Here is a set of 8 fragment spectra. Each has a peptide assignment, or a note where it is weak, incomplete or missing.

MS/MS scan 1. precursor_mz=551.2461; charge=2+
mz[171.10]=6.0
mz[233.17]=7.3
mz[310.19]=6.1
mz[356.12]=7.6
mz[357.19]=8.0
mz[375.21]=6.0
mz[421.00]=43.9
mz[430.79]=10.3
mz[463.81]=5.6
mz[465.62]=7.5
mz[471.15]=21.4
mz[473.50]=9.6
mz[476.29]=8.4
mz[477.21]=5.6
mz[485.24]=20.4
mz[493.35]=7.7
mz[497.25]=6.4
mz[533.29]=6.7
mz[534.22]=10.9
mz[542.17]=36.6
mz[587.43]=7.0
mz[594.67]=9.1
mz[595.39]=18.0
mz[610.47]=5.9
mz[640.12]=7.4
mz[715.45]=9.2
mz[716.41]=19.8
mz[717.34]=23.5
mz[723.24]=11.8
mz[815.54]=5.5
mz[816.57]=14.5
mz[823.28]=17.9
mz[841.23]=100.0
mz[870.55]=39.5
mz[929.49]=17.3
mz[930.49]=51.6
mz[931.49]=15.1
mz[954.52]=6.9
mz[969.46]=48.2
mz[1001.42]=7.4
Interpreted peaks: nothing assigned
Possible peptides: no confident match

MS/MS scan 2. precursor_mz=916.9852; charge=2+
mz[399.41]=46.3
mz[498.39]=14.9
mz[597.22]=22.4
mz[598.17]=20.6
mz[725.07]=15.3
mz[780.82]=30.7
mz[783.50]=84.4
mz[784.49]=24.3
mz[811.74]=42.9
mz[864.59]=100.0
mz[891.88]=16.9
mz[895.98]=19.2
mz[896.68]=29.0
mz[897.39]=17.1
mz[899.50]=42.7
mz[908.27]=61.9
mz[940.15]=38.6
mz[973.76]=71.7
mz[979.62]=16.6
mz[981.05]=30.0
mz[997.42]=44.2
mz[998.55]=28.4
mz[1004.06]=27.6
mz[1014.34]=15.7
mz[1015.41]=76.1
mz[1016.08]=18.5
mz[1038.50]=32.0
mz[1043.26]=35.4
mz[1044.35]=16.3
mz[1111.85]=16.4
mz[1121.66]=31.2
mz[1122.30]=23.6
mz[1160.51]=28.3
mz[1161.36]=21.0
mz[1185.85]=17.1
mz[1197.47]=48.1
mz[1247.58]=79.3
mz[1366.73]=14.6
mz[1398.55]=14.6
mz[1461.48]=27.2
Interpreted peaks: y3 +HSR at 399.41, y4 +V at 498.39, y5 +V at 597.22, y7 +GE at 783.50, y8 +I at 896.68, y9 +T at 997.42, y10 +Y at 1160.51, y11 +S at 1247.58, y14++ +VNV at 780.82, y9-H2O at 979.62, prec-H2O++ at 908.27, y7 13C at 784.49, y9 13C at 998.55, y10 13C at 1161.36
Possible peptides:
1. TATVNVSYTIGEVVHSR (95%)
Formula: C79H129N23O27
Error: +7.1 ppm
Share of listed intensity explained: 39%

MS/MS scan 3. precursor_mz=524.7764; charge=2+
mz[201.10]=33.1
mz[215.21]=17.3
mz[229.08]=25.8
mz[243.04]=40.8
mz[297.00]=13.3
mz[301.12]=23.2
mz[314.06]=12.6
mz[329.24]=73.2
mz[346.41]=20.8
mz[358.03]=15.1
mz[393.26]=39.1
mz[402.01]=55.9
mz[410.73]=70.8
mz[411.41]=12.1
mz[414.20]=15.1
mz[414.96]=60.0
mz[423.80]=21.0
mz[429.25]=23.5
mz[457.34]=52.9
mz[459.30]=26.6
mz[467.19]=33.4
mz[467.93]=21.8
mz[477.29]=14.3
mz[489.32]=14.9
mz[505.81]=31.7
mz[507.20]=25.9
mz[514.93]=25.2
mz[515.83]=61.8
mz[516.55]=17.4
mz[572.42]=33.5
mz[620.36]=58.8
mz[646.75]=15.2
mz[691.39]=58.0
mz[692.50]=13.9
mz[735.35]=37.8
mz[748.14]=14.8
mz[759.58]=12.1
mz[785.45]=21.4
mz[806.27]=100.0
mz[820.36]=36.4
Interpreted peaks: y3 +PGR at 329.24, y4 +K at 457.34, y5 +Y at 620.36, y6 +A at 691.39, y6++ at 346.41, y7 +E at 820.36, y7++ at 410.73, y8++ +I at 467.19, b2 +DI at 229.08, b3 +E at 358.03, b4 +A at 429.25, a2 at 201.10, prec-H2O++ at 515.83, y6 13C at 692.50
Possible peptides:
1. DIEAYKPGR (90%)
Formula: C46H73N13O15
Error: +3.2 ppm
Share of listed intensity explained: 44%

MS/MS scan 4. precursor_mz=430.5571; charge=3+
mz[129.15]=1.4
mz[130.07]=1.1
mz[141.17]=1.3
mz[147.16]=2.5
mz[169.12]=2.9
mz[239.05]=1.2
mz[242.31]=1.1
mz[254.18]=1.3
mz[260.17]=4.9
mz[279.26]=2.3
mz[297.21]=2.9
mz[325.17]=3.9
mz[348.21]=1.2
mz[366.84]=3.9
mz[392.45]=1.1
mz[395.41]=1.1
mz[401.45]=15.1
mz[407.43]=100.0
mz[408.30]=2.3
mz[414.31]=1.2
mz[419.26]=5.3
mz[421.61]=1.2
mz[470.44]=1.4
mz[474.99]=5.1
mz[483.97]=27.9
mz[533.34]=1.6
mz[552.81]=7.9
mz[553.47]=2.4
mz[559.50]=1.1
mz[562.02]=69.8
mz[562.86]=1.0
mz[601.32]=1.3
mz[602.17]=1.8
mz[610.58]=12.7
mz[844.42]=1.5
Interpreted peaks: y1 +K at 147.16, y4 +GQS at 419.26, y7++ +QKG at 366.84, y9++ +PH at 483.97, b7++ at 407.43, y4-H2O at 401.45, y9-H2O++ at 474.99
Possible peptides:
1. EPPPHQKGGQSK (30%)

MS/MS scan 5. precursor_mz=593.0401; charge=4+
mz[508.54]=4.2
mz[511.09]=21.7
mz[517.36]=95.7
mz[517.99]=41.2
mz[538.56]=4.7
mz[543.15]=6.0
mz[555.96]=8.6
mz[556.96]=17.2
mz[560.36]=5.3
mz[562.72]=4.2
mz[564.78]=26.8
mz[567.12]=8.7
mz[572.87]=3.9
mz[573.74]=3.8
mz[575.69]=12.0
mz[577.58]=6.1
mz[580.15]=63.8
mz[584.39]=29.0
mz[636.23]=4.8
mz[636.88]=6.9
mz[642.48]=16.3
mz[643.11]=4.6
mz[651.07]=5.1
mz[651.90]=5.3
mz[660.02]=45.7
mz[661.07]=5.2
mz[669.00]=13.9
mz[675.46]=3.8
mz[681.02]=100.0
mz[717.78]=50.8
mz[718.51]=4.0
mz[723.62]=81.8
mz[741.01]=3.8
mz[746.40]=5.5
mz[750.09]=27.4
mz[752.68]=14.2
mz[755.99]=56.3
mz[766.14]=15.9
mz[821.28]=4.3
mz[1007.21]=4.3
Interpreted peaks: y14++ at 766.14, y14+++ at 511.09, y15+++ +H at 556.96, y17+++ +EQ at 642.48, y18+++ +D at 681.02, y19+++ +Q at 723.62, b9++ or y9++ at 517.36, y12++ or b12++ at 669.00, y13++ or b13++ at 717.78, b14++ or y20+++ at 752.68
Possible peptides:
1. NSQDEQHPPTSDPAHTRPNLK (95%)
Formula: C98H153N33O36
Error: +6.6 ppm
Share of listed intensity explained: 51%

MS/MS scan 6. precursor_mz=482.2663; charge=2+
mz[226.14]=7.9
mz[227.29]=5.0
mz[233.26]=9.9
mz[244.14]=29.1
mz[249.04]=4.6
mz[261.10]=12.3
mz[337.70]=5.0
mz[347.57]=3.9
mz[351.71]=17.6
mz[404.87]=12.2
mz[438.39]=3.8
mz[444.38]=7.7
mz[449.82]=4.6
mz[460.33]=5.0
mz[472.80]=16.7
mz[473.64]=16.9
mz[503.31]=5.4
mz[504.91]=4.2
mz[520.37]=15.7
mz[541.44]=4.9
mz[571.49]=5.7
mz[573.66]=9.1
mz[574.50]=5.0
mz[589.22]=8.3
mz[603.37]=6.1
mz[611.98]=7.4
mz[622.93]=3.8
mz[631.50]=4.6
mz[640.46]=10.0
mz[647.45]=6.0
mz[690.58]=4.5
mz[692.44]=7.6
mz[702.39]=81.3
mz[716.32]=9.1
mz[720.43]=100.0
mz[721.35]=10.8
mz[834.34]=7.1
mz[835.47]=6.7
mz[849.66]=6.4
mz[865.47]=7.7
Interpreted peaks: y4 at 444.38, y5 +E at 573.66, y6 +F at 720.43, b4 at 520.37, b4-NH3 at 503.31, b5-H2O at 589.22, b6-H2O at 702.39, a6 at 692.44, y2 or b2 at 244.14, y6-H2O++ or b6-H2O++ at 351.71, prec-H2O++ at 473.64, y6 13C at 721.35
Possible peptides:
1. SRFESLPK (75%)

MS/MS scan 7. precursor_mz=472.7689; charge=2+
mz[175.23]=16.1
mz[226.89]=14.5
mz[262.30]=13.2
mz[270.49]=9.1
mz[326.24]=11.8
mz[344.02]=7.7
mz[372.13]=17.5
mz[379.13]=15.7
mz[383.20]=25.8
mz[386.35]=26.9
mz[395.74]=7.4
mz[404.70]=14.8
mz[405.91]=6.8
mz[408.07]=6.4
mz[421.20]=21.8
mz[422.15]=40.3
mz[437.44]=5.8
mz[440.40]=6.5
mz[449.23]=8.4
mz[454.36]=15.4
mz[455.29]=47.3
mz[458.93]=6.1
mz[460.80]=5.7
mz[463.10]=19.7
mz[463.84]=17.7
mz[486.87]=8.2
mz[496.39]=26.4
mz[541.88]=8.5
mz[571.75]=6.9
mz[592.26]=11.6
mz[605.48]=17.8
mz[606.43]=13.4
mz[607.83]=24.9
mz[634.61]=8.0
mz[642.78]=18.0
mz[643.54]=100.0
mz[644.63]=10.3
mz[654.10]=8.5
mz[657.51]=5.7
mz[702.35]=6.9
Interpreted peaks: y1 +R at 175.23, y3 +AH at 383.20, y4 +I at 496.39, y5 +F at 643.54, y7++ +SI at 422.15, b4 at 449.23, prec-H2O++ at 463.84, y5 13C at 644.63
Possible peptides:
1. TSIFIAHR (95%)
Formula: C43H69N13O11
Error: -0.7 ppm
Share of listed intensity explained: 37%

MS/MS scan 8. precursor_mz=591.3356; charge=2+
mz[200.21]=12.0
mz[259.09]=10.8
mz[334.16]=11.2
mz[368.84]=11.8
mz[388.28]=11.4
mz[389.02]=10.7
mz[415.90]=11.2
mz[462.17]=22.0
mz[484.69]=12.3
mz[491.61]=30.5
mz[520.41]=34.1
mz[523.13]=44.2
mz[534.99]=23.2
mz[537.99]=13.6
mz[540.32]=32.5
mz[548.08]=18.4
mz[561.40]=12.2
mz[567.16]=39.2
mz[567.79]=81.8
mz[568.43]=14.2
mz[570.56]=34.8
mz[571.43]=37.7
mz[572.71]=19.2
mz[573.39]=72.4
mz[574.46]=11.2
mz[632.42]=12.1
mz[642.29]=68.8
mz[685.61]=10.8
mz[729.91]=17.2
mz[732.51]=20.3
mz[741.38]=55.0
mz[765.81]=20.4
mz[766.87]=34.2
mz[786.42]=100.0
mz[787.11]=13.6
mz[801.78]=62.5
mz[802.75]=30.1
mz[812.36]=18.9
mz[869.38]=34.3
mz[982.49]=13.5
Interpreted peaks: y5 at 571.43, y6 +A at 642.29, y7 +V at 741.38, y8 +A at 812.36, y9 +G at 869.38, y10 +I at 982.49, y10++ at 491.61, b2 +AQ at 200.21, b6 at 540.32
Possible peptides:
1. AQIGAVAPAVER (95%)
Formula: C51H88N16O16
Error: +0.2 ppm
Share of listed intensity explained: 26%

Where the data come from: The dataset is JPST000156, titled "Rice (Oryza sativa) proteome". Organism(s): Oryza sativa. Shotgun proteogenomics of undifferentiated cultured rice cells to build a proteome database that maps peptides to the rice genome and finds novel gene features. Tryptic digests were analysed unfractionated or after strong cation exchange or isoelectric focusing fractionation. Proteins were proteolysed with trypsin. Instrument of acquisition: LTQ Orbitrap. The fragment scans are low resolution (about ±0.5 m/z).